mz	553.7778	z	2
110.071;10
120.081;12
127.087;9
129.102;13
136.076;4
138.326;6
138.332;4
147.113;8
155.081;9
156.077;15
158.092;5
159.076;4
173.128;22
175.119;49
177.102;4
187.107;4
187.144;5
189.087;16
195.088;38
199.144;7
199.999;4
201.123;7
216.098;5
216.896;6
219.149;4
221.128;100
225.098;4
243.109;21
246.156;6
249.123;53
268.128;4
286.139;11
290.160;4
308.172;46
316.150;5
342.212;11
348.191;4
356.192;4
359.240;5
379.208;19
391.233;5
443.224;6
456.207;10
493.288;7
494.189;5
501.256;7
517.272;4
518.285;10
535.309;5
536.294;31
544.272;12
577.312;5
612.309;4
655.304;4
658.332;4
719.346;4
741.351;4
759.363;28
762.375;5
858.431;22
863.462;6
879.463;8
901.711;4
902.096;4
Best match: TFVSQTSISH
Confidence in the match: 99%
Modifications: none | Formula: C48H75N13O17 | Monoisotopic mass: 1105.5404 Da | Error: +0.6 ppm | Share of listed intensity explained: 39% | Protein: glutamine--fructose-6-phosphate transaminase (isomerizing) (A0A0F7SME7) | Position in protein: 75-84 | Taxon: Phaffia rhodozyma | Measured neutral mass: 1105.541 Da | Stretches of unproven order: T1-F2, S4-Q5
Annotated peaks:
y1	156.077
y2	243.109
y3	356.192
y4	443.224
y5	544.272
y7	759.363
y8	858.431
b2	249.123
b3	348.191
y2-H2O	225.098
y6-NH3	655.304
y7-H2O	741.351
a2	221.128
imm. H	110.071
imm. F	120.081

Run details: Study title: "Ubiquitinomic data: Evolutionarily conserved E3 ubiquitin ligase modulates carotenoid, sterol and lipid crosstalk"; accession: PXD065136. The sample was sourced from Phaffia rhodozyma. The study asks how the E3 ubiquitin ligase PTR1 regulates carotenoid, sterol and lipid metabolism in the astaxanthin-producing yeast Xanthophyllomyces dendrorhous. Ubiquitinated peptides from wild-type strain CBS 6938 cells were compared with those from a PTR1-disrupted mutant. Sample details: strain: CBS 6938; material: cells; time: 12 h culture; extract: K-ε-GG ubiquitin remnant peptide enrichment. Digested with trypsin. The spectra come from Q Exactive HF-X, and fragmentation was by HCD.